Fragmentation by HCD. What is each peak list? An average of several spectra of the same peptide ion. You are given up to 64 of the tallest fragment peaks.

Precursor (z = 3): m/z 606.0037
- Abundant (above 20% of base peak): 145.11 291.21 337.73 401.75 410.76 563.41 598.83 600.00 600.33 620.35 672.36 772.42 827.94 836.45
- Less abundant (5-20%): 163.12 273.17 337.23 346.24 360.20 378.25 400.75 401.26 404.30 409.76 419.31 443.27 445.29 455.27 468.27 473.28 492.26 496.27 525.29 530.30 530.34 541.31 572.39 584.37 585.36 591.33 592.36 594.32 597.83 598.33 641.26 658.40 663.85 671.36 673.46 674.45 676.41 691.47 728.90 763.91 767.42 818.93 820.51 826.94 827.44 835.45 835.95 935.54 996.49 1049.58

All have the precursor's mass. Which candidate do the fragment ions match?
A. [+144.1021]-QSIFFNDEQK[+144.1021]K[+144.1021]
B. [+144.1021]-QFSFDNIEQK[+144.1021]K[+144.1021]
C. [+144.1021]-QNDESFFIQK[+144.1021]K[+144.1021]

A, which is [+144.1021]-QSIFFNDEQK[+144.1021]K[+144.1021]. Matched b and y ions: 20 for A, 9 for B and 6 for C.

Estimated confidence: very high, 99%
Explained peaks: 291.21 (y1), 563.41 (y2), 691.47 (y3), 346.24 (y3++), 820.51 (y4), 410.76 (y4++), 935.54 (y5), 468.27 (y5++), 1049.58 (y6), 525.29 (y6++), 598.83 (y7++), 672.36 (y8++), 728.90 (y9++), 772.42 (y10++), 273.17 (b1), 360.20 (b2), 473.28 (b3), 620.35 (b4), 767.42 (b5), 996.49 (b7), 673.46 (y3-H2O), 674.45 (y3-NH3), 337.73 (y3-NH3++), 401.75 (y4-H2O++), 663.85 (y8-NH3++), 763.91 (y10-NH3++), 455.27 (b3-H2O), 445.29 (a3), 592.36 (a4), 600.00 (precursor-H2O+++), 600.33 (precursor-NH3+++), 401.26 (internal-QK[+144.1021]), 530.30 (internal-EQK[+144.1021]), 145.11 (intact tag)